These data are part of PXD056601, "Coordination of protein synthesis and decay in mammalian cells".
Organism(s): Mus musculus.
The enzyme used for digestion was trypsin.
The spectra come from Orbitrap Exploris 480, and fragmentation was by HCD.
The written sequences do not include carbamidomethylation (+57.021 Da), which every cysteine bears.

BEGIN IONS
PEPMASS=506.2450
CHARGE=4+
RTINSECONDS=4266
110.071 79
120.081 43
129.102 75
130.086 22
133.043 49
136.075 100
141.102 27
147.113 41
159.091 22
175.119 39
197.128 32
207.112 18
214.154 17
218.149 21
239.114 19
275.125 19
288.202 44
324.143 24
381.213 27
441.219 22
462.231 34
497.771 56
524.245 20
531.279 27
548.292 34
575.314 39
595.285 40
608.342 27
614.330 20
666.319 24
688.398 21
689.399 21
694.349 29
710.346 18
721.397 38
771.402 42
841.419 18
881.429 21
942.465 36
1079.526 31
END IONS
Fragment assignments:
y1 +R	175.119
y5	710.346
y9++	548.292
H immonium	110.071
Y immonium	136.075
What it could be:
- HSEMEEAIGTVKDKYER [low, 60%]
Neutral mass: 2020.951 Da